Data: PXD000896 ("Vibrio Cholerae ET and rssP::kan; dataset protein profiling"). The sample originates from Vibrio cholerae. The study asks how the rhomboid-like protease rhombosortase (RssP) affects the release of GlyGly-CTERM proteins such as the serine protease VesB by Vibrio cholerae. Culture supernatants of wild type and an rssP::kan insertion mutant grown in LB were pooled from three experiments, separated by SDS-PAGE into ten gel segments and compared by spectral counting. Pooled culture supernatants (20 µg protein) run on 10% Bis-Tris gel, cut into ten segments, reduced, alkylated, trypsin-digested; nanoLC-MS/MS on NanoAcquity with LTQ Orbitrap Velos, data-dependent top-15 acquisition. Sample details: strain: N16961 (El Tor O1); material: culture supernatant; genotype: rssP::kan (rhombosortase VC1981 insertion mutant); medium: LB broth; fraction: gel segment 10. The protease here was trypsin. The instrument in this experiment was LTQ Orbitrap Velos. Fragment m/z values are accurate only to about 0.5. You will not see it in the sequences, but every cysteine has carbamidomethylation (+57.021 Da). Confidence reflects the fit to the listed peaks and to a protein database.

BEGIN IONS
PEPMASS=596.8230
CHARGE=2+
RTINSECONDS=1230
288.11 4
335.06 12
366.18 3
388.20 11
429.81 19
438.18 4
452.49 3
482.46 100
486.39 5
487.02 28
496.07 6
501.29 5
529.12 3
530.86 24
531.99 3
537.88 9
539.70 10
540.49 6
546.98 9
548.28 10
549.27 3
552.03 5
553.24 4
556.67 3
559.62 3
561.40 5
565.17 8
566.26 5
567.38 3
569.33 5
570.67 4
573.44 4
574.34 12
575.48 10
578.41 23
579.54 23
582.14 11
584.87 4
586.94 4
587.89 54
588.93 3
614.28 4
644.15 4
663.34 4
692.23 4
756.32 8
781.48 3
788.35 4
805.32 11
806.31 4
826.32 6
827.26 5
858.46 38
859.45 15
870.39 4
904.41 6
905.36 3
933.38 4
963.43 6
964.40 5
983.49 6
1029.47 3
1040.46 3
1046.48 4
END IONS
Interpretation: YGNPM(ox)LIQLK (prob. 0.99)
Formula: C54H89N13O15S
Calculated mass: 1191.6322 Da
Precursor mass error: -0.6 ppm
Explained intensity: 35%
Backbone bonds with an ion: 7 of 9
Neutral mass: 1191.631 Da
What each peak is: 335.06 is b3, 388.20 is y3, 429.81 is y7++, 487.02 is y8++, 501.29 is y4, 587.89 is precursor-H2O++, 614.28 is y5, 692.23 is b6, 788.35 is b7-NH3, 805.32 is b7, 806.31 is b7 iso1, 858.46 is y7, 859.45 is y7 iso1, 933.38 is b8, 1046.48 is b9